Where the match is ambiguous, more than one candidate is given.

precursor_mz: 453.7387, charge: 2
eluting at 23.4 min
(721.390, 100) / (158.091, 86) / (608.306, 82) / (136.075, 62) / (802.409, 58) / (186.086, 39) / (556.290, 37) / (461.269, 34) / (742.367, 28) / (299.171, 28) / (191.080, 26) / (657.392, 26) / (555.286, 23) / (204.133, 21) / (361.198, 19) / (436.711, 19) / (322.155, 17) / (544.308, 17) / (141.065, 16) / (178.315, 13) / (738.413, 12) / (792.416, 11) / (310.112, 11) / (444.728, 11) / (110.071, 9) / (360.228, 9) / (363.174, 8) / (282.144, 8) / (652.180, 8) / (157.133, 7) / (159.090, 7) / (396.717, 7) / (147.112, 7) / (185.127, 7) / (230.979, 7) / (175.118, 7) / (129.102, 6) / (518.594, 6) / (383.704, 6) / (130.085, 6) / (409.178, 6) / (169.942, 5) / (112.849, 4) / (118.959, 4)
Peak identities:
- y1 +K, 147.112
- y2 +G, 204.133
- y4 +GV, 360.228
- y5 +T, 461.269
- y6 +M(+15.99), 608.306
- y7 +L, 721.390
- y7²⁺, 361.198
- y8 +A, 792.416
- y8²⁺, 396.717
- b2 +NA, 186.086
- b3 +L, 299.171
- y1-H2O, 129.102
- y1-NH3, 130.085
- y6-CH4SO, 544.308
- y7-CH4SO, 657.392
- b3-NH3, 282.144
- a2, 158.091
- precursor-H2O²⁺, 444.728
- internal-AL-CO, 157.133
- internal-AL, 185.127
Proposed peptide: NALM(+15.99)TGVGK 0.99
Modified residues: oxidation on M4
Formula: C37H67N11O13S
Calculated mass: 905.4641 Da
Bond coverage: 7 of 8
Residues whose order the peaks leave open: G6-V7

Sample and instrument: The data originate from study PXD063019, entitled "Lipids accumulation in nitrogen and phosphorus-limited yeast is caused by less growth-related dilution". The study's record names Yarrowia lipolytica and Rhodotorula toruloides. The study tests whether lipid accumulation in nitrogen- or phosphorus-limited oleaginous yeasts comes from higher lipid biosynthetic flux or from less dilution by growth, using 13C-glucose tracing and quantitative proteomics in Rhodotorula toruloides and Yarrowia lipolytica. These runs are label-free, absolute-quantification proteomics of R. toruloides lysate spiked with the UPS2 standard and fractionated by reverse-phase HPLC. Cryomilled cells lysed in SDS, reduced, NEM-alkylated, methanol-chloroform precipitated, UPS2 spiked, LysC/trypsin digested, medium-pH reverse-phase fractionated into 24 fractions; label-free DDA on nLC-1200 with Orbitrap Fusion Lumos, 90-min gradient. The protease used was trypsin. Ion dissociation was performed by HCD.